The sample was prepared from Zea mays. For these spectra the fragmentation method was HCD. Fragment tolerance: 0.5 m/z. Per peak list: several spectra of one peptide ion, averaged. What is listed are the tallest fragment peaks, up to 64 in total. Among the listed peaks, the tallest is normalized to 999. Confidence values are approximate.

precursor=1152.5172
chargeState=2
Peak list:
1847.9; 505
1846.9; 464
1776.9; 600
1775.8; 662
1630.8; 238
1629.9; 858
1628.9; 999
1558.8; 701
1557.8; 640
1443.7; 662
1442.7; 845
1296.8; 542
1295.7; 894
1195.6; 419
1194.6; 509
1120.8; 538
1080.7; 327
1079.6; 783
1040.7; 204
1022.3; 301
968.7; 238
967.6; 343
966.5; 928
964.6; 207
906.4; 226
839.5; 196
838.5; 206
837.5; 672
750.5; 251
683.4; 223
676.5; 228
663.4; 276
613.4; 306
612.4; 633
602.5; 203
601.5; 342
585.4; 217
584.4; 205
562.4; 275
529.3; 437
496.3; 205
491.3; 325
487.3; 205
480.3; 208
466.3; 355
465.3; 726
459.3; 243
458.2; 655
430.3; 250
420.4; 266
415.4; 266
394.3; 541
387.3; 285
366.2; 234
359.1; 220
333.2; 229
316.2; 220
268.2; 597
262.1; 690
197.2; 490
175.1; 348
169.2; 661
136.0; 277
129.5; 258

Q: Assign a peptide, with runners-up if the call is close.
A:
  GGM[Oxidation]PVAFADFTDIESSTAAMNR 0.99

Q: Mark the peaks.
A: {"y15": 1628.9, "y9": 966.5, "y12": 1295.7, "y15 M+1": 1629.9, "y13": 1442.7, "y10": 1079.6, "y14 M+1": 1558.8, "b3": 262.1, "y8": 837.5, "y13 M+1": 1443.7, "y16": 1775.8, "b5": 458.2, "y14": 1557.8, "y16 M+1": 1776.9, "y12 M+1": 1296.8, "y11": 1194.6, "y17 M+1": 1847.9, "y17": 1846.9, "b6": 529.3, "y11 M+1": 1195.6, "y1": 175.1, "y9 M+1": 967.6, "y10 M+1": 1080.7, "y4": 491.3, "y19++": 1022.3, "y6": 663.4, "y5": 562.4, "y3": 420.4, "y7": 750.5, "a5": 430.3, "b5 M+1": 459.3, "b7": 676.5, "b4": 359.1, "y18-H2O++": 964.6, "y8 M+1": 838.5}